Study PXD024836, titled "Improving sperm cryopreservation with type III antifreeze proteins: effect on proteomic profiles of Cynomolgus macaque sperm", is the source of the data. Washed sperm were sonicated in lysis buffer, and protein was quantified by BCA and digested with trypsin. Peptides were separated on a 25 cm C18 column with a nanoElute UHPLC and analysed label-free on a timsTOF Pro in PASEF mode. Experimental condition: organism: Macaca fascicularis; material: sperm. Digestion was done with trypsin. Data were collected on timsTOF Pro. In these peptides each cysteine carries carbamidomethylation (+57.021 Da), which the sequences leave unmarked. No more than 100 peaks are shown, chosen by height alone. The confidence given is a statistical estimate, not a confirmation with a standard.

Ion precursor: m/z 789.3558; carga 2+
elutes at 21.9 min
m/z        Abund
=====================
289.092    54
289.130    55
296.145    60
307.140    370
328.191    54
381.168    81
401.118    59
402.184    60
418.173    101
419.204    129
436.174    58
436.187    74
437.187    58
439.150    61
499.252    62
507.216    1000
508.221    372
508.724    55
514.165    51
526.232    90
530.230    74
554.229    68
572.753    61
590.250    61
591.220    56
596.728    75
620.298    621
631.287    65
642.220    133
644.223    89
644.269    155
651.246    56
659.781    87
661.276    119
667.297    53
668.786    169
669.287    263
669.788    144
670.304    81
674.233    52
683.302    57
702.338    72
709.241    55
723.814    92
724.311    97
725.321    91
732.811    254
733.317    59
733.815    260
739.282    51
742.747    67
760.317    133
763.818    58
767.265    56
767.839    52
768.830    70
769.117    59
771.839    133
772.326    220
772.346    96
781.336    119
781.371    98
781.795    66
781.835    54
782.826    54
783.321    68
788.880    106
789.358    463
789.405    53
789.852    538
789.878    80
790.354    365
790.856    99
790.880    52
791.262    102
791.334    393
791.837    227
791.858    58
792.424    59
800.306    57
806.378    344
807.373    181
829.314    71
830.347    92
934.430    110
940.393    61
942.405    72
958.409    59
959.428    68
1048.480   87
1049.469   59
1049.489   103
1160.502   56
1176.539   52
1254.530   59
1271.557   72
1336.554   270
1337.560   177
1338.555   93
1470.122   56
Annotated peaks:
mz,ion
289.092,int(QC)
289.130,y2-H2O
307.140,y2
402.184,b3
418.173,y3-H2O
436.187,y3
507.216,y4
508.221,y4 M+1
530.230,b4
620.298,y5
644.269,b5
659.781,y10-H2O^2
668.786,y10^2
669.287,y10^2 M+1
669.788,y10^2 M+2
723.814,y11-H2O^2
724.311,y11-NH3^2
732.811,y11^2
733.317,y11^2 M+1
772.326,b6
789.358,precursor^2
806.378,y6
934.430,y7
940.393,b7-H2O
958.409,b7
1048.480,y8
1049.489,y8 M+1
1176.539,y9
1254.530,b10-NH3
1271.557,b10
1336.554,y10
1337.560,y10 M+1
1338.555,y10 M+2
Suggested sequence: IQCQNQWLAECK
Est. probability: 0.99
PTMs: only the fixed ones; Chemical formula: C66H104N20O21S2; Theoretical neutral mass: 1576.7126 Da; Precursor mass error: -9.9 ppm; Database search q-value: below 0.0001; Observed mass: 1576.697 Da; Order not fixed by the main ion series: C11-K12